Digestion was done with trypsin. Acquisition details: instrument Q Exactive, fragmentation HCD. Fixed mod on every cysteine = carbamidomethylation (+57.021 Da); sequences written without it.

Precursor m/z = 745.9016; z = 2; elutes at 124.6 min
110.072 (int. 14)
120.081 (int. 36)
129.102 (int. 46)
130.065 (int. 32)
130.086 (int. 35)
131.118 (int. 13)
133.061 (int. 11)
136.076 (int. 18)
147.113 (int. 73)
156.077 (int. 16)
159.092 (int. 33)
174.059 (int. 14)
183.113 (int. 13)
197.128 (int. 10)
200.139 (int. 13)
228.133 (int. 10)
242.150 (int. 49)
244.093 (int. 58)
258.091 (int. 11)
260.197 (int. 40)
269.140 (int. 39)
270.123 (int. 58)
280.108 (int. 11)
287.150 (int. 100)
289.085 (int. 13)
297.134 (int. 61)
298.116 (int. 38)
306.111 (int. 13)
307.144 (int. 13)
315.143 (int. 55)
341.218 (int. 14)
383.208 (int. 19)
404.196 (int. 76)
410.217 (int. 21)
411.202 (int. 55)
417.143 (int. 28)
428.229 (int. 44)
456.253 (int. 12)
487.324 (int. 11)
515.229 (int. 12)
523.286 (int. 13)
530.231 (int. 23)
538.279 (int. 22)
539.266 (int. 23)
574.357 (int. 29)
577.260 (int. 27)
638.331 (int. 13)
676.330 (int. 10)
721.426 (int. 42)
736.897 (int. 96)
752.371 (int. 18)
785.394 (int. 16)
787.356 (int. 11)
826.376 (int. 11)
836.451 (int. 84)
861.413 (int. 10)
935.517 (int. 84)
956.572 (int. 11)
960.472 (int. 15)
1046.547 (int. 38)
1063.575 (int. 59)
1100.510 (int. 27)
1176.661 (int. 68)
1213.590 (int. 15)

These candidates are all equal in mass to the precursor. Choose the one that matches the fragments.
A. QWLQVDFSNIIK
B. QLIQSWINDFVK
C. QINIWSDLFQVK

A, that is, QWLQVDFSNIIK.

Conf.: 99%
Ions assigned:
  147.113 y1
  260.197 y2
  487.324 y4
  574.357 y5
  721.426 y6
  836.451 y7
  935.517 y8
  1063.575 y9
  1176.661 y10
  315.143 b2
  428.229 b3
  129.102 y1-H2O
  130.086 y1-NH3
  1046.547 y9-NH3
  523.286 y9-H2O++
  297.134 b2-H2O
  298.116 b2-NH3
  410.217 b3-H2O
  411.202 b3-NH3
  538.279 b4-H2O
  539.266 b4-NH3
  638.331 b5-NH3
  752.371 b6-H2O
  1100.510 b9-H2O
  1213.590 b10-H2O
  287.150 a2
  736.897 p-H2O++
  200.139 QV-CO internal
  228.133 QV internal
  242.150 LQ internal
  341.218 LQV internal
  120.081 imm(F)
  159.092 imm(W)